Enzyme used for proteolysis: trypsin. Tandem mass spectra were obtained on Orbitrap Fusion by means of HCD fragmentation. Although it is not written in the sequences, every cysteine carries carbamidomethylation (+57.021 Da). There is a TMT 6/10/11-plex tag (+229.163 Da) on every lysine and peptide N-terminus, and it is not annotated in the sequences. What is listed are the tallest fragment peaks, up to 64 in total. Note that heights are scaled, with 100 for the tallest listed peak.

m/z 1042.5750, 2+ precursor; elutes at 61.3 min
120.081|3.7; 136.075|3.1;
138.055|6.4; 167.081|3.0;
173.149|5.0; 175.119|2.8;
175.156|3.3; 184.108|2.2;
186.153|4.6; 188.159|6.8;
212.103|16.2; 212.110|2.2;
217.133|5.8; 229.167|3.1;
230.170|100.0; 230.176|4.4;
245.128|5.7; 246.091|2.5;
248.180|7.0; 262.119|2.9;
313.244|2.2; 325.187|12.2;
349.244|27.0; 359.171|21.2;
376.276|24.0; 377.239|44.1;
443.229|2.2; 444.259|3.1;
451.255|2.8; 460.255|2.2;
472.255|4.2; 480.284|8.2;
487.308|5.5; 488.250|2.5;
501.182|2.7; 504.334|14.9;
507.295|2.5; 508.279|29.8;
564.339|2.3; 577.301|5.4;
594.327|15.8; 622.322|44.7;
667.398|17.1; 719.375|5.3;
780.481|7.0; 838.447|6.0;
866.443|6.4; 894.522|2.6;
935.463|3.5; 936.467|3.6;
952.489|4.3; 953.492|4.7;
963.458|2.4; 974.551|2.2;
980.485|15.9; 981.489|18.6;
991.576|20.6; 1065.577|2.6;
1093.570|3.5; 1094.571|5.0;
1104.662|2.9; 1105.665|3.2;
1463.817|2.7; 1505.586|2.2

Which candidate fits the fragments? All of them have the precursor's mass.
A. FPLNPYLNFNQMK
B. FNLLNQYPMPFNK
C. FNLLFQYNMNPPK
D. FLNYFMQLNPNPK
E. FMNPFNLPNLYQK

Option E. Matched b and y ions by option: 2 for A, 2 for B, 2 for C, 2 for D and 14 for E.

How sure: 0.99
Labelled peaks: 120.081 is imm. F, 136.075 is imm. Y, 184.108 is int NP-CO, 212.103 is int NP, 217.133 is int PF-CO, 230.170 is intact tag, 245.128 is int PF, 246.091 is int MN, 262.119 is int FN, 325.187 is int NLP, 349.244 is a1, 359.171 is int NPF, 376.276 is y1, 377.239 is b1, 472.255 is int PFNL, 480.284 is a2, 487.308 is y2-NH3, 488.250 is int PNLY, 504.334 is y2, 508.279 is b2, 594.327 is a3, 622.322 is b3, 667.398 is y3, 719.375 is b4, 780.481 is y4, 838.447 is a5, 866.443 is b5, 894.522 is y5, 952.489 is a6, 953.492 is a6 iso1, 963.458 is b6-NH3, 974.551 is y6-NH3, 980.485 is b6, 981.489 is b6 iso1, 991.576 is y6, 1065.577 is a7, 1093.570 is b7, 1104.662 is y7, 1105.665 is y7 iso1